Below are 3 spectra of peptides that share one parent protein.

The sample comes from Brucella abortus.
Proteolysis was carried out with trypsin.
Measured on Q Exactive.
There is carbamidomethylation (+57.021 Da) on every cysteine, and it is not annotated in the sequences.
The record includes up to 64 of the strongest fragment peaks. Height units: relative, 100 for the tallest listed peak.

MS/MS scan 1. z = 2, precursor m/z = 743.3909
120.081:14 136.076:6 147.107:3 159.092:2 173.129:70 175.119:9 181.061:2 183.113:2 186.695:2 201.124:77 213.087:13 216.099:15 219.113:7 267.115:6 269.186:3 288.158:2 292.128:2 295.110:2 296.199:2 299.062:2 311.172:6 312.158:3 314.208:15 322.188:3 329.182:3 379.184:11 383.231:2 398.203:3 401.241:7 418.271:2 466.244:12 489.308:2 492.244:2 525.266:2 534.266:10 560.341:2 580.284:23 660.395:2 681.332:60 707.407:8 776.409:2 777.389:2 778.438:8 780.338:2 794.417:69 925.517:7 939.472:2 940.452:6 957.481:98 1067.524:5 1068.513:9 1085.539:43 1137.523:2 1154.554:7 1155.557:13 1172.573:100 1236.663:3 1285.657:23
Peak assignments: 175.119 -> y1; 322.188 -> y2; 466.244 -> y4; 580.284 -> y5; 681.332 -> y6; 794.417 -> y7; 957.481 -> y8; 1085.539 -> y9; 1172.573 -> y10; 1285.657 -> y11; 201.124 -> b2; 314.208 -> b3; 401.241 -> b4; 776.409 -> y7-H2O; 777.389 -> y7-NH3; 939.472 -> y8-H2O; 940.452 -> y8-NH3; 1067.524 -> y9-H2O; 1068.513 -> y9-NH3; 534.266 -> y9-H2O++; 1154.554 -> y10-H2O; 183.113 -> b2-H2O; 296.199 -> b3-H2O; 383.231 -> b4-H2O; 173.129 -> a2; 216.099 -> SQ internal; 292.128 -> QY internal; 311.172 -> LSQ-H2O internal; 329.182 -> LSQ internal; 492.244 -> LSQY internal; 120.081 -> immonium F; 136.076 -> immonium Y
Sequence: SLLSQYLTNSGFR, 0.99

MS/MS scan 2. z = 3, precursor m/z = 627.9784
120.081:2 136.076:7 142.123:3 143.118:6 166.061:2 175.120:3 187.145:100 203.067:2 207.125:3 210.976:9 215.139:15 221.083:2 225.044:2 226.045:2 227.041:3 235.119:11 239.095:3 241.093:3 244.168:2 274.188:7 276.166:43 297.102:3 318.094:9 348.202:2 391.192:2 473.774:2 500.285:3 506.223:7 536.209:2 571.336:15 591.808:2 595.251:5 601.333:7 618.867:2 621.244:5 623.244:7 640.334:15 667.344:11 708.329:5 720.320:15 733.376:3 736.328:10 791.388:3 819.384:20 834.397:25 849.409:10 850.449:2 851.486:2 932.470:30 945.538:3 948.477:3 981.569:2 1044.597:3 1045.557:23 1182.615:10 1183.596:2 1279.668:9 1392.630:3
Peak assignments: 175.120 -> y1; 276.166 -> y2; 391.192 -> y3; 506.223 -> y4; 621.244 -> y5; 720.320 -> y6; 819.384 -> y7; 932.470 -> y8; 1045.557 -> y9; 1182.615 -> y10; 591.808 -> y10++; 1279.668 -> y11; 640.334 -> y11++; 733.376 -> y13++; 834.397 -> y15++; 215.139 -> b2; 667.344 -> y12-NH3++; 187.145 -> a2; 203.067 -> SD internal; 207.125 -> PH-CO internal; 235.119 -> PH internal; 318.094 -> SDD internal; 348.202 -> PHL internal
Sequence: TLSDDAPHLLVVDDDTR, 0.99

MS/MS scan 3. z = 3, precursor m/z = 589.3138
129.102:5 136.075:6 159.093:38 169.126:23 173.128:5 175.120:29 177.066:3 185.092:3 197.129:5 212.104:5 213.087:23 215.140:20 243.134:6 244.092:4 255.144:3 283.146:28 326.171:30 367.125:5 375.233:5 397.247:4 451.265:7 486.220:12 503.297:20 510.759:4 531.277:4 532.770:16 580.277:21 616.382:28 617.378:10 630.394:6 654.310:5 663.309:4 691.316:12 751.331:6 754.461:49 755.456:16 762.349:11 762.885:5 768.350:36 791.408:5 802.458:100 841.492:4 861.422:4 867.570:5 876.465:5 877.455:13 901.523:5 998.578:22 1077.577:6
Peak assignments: 175.120 -> y1; 375.233 -> y3; 503.297 -> y4; 616.382 -> y5; 802.458 -> y6; 901.523 -> y7; 451.265 -> y7++; 998.578 -> y8; 243.134 -> b2; 486.220 -> b4; 654.310 -> b6; 768.350 -> b7; 751.331 -> b7-NH3; 215.140 -> a2; 185.092 -> DP-CO internal; 197.129 -> PV internal; 212.104 -> NP internal; 213.087 -> DP internal; 244.092 -> QD internal; 159.093 -> immonium W
Sequence: IEQDPANPVWLQTVR, 0.99
Likely interfering peptide: GTLHPGDILVAGSEWGR (3+, m/z 588.97): 691.316 -> y6; 762.349 -> y7; 791.408 -> b8; 861.422 -> y8

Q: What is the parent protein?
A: Flagellar transcriptional regulator FtcR (BruAb1_1512, Q57BZ4).

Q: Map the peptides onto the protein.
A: TLSDDAPHLLVVDDDTR (14-30), SLLSQYLTNSGFR (33-45), IEQDPANPVWLQTVR (218-232).

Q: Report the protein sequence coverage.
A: The protein has 241 residues and they cover 45 of them (19%).